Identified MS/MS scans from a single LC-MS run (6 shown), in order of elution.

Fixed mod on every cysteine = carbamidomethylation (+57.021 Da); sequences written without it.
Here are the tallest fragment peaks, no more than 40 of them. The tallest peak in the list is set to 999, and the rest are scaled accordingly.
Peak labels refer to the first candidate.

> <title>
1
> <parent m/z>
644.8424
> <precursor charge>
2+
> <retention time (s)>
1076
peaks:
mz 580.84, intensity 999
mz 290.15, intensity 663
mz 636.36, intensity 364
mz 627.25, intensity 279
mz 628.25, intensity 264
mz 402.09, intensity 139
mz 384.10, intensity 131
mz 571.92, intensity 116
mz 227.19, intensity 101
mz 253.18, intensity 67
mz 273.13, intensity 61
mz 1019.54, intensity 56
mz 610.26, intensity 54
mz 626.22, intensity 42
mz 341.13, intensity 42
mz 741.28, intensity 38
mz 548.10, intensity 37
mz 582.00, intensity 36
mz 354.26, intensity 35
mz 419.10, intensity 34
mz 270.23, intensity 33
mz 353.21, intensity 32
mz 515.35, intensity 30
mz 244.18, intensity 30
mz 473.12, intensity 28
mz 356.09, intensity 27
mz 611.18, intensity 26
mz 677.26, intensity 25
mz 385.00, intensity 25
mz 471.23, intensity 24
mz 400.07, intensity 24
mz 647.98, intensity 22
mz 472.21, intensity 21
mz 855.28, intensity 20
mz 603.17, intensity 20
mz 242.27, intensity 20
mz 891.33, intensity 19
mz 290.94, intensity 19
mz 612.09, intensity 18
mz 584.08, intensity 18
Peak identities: 242.27 -> a2 | 253.18 -> b2-NH3 | 270.23 -> b2 | 548.10 -> y4 | 571.92 -> b9 2+ | 677.26 -> y5 | 741.28 -> b6 | 855.28 -> b7 | 1019.54 -> y8
Best match: IRENVENMRK (very high)
Molecular formula: C52H93N19O17S
Mass error: -1.2 ppm
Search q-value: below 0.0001
Precursor neutral mass: 1287.670 Da
Residues the ladder does not order: I1-R2, E3-V5, M8-R9

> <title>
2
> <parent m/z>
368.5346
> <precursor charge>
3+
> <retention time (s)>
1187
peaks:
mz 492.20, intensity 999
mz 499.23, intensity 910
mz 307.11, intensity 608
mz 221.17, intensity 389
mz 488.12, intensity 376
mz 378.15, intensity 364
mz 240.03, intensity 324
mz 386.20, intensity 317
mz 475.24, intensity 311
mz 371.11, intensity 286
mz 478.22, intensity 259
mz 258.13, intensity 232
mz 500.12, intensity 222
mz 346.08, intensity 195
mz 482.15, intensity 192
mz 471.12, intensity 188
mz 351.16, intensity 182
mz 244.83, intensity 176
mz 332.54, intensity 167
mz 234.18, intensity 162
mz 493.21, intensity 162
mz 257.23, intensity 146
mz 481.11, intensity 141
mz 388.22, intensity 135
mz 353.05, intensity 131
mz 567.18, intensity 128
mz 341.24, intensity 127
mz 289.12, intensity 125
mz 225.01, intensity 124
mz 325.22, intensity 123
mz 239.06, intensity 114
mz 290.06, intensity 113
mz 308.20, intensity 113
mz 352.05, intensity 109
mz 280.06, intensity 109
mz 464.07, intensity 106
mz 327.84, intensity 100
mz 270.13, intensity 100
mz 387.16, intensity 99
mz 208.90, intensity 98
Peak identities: 257.23 -> b2 | 289.12 -> y2-H2O | 307.11 -> y2 | 378.15 -> y3 | 386.20 -> b3 | 387.16 -> b3 isotope | 488.12 -> y8 2+ | 492.20 -> y4 | 493.21 -> y4 isotope | 499.23 -> b4 | 500.12 -> b4 isotope
Best match: KQELINACK (very high)
Molecular formula: C46H82N14O15S
Mass error: +1.3 ppm
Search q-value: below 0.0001
Precursor neutral mass: 1102.582 Da
Residues the ladder does not order: C8-K9

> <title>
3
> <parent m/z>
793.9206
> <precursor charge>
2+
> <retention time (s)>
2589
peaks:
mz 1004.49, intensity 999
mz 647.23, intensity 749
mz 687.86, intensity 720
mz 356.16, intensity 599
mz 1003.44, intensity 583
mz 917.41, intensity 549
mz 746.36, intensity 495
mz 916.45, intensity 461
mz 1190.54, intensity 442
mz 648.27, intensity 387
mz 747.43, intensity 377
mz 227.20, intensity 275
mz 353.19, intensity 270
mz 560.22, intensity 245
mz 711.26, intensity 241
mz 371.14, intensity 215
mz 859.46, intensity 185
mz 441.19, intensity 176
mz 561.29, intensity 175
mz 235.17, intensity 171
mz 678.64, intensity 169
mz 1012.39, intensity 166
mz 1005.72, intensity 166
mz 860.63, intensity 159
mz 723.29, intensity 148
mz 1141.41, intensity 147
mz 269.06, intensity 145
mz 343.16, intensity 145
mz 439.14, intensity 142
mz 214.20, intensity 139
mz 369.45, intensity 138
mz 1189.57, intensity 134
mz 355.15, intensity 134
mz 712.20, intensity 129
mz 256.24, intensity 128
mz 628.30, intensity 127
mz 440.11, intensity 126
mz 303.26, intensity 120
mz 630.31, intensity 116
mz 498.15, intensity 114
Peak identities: 214.20 -> b3 | 303.26 -> y2 | 560.22 -> y5 | 647.23 -> y6 | 648.27 -> y6 isotope | 687.86 -> y13 2+ | 723.29 -> y14 2+ | 746.36 -> y7 | 859.46 -> y8 | 916.45 -> y9 | 1003.44 -> y10 | 1189.57 -> y11
Best match: AAAPSWSGLVSGTVQR (very high)
Molecular formula: C69H111N21O22
Mass error: +3.4 ppm
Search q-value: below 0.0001
Precursor neutral mass: 1585.827 Da
Residues the ladder does not order: P4-S5, G12-V14, Q15-R16

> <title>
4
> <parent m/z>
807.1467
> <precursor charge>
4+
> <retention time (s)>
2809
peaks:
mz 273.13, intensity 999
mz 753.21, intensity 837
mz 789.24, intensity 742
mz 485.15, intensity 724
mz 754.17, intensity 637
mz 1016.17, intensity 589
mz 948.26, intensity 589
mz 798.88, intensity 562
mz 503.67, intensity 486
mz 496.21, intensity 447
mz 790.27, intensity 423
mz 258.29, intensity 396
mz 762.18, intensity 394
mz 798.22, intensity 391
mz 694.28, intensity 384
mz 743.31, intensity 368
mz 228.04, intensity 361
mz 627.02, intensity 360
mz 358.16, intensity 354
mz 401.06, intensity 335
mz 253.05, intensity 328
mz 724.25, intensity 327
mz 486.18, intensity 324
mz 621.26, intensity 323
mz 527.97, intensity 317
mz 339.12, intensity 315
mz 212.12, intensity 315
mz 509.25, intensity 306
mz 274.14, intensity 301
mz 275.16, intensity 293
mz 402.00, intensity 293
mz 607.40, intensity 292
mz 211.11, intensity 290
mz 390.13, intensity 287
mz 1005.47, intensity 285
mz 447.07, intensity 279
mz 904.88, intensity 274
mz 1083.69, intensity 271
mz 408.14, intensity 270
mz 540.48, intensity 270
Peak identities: 273.13 -> b3 | 485.15 -> y4 | 753.21 -> y7 | 762.18 -> b14 2+ | 798.88 -> y21 3+ | 1005.47 -> y9 | 1083.69 -> y19 2+
Best match: SANIEGPYEVHPDNPILTSWHDPGNPLQK (high)
Molecular formula: C144H213N39O46
Mass error: +1.5 ppm
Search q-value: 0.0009
Precursor neutral mass: 3224.558 Da
Residues the ladder does not order: S1-N3, I4-Y8, E9-V10, H11-N14, P15-W20, H21-D22, P23-N25, P26-K29

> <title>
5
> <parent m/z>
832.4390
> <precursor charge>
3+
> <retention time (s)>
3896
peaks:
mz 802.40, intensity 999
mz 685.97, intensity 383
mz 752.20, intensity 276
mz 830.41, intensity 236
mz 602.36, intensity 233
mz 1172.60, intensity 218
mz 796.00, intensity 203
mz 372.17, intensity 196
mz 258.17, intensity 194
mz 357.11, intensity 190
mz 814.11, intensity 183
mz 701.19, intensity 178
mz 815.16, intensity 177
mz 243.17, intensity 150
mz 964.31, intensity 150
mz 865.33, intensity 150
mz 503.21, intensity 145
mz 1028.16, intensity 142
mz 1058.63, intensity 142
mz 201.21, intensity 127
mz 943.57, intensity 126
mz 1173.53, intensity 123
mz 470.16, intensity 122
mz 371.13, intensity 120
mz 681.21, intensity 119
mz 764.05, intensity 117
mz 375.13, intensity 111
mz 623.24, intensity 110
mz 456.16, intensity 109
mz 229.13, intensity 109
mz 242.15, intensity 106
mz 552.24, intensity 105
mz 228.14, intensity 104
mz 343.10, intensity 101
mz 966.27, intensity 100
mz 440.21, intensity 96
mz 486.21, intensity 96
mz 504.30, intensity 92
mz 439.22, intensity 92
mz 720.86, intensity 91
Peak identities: 243.17 -> y5 2+ | 258.17 -> b3 or y3-NH3 | 371.13 -> b4 | 372.17 -> y4 | 470.16 -> b5 | 685.97 -> b13 2+ | 720.86 -> y14 2+ | 964.31 -> y18 2+
Best match: GAELVVDCLVEQGVTHVFGIPGAK (high)
Molecular formula: C111H179N29O34S
Mass error: +2.5 ppm
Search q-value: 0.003
Precursor neutral mass: 2494.295 Da
Residues the ladder does not order: G1-L4, D7-V10, E11-G13, V14-G19, P21-K24

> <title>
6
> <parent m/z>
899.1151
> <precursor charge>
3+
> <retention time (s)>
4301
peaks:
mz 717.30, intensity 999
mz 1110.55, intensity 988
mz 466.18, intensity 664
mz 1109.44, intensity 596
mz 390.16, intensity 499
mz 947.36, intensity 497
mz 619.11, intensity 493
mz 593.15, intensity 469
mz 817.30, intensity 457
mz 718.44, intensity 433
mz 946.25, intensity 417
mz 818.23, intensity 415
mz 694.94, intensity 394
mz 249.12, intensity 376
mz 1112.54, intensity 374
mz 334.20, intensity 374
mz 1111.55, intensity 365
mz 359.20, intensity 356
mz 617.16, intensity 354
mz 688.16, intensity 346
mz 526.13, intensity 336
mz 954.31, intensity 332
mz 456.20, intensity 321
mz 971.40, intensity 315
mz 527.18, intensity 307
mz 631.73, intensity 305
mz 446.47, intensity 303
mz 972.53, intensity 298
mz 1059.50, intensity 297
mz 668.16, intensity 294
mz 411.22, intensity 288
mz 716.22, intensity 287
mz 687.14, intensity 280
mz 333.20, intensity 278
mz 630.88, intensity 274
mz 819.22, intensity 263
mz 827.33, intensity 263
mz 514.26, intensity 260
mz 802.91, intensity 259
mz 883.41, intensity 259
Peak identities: 249.12 -> a2 | 333.20 -> y2 | 334.20 -> b3 | 390.16 -> y3 | 593.15 -> b6 | 617.16 -> y5 | 630.88 -> b13 2+ | 694.94 -> b15 2+ | 716.22 -> y6 | 817.30 -> y7 | 946.25 -> y8 | 1109.44 -> y9
Best match: YIGMGAPGPVDMAAGVVYETVNLGWK (high)
Molecular formula: C123H187N29O35S2
Mass error: +1.8 ppm
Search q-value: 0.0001
Precursor neutral mass: 2694.323 Da
Residues the ladder does not order: Y1-G3, M4-A6, P7-A13, A14-G15, N22-L23, W25-K26

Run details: Sample species: Bacillus subtilis subsp. subtilis NCIB 3610 = ATCC 6051 = DSM 10. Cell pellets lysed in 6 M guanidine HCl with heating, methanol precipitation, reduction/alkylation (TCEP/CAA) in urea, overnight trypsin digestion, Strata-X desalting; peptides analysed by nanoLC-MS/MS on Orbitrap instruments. The sample: strain: NCIB 3610; material: pellicle biofilm cells; time: 28 h. Protein digestion was performed with trypsin. The fragmentation method was HCD. MS2 resolution: low (0.5 m/z tolerance).